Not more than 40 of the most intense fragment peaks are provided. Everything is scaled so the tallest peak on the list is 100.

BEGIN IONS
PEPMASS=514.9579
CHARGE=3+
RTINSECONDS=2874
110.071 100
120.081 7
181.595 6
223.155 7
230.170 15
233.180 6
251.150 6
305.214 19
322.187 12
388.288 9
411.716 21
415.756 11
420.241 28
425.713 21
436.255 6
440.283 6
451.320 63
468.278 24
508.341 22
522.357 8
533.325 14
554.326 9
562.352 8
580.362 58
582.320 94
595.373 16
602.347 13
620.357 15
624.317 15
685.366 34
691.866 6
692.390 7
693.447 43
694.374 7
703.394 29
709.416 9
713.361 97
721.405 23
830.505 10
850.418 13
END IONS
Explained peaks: {"451.320": "y1 +K[TMTpro]", "580.362": "y2 +E", "693.447": "y3 +L", "830.505": "y4 +H", "415.756": "y4^2", "468.278": "b1 +[TMTpro]-Y", "582.320": "b2 +N", "713.361": "b3 +M", "850.418": "b4 +H", "425.713": "b4^2", "562.352": "y2-H2O", "440.283": "a1", "554.326": "a2", "685.366": "a3", "223.155": "internal-HL-CO", "251.150": "internal-HL", "110.071": "imm(H)", "305.214": "tag ion"}
Assignment: [TMTpro]-YNMHLEK[TMTpro] - firm
Modified residues: a TMTpro tag on the N-terminus and a TMTpro tag on K7 | Chemical formula: C57[13C]14H113N13[15N]4O18S | Calculated mass: 1541.8521 Da | Precursor error: -0.2 ppm | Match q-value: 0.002 | Observed mass: 1541.852 Da | Order not shown by the fragments: none

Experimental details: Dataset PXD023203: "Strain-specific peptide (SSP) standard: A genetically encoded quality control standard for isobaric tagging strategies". The sample was sourced from Mus musculus. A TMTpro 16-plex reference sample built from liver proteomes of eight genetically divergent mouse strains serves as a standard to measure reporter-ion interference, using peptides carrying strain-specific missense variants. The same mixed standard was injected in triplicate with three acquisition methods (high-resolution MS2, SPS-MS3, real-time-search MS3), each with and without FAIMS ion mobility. Experimental condition: material: liver; mixed channels: liver from 8 mouse strains (129S1/SvImJ, A/J, C57BL/6J, CAST/EiJ, NOD/ShiLtJ, NZO/HlLtJ, PWK/PhJ, WSB/EiJ). Digestion of the proteins employed trypsin. The mass spectrometer used was Orbitrap Eclipse, with HCD as the fragmentation method.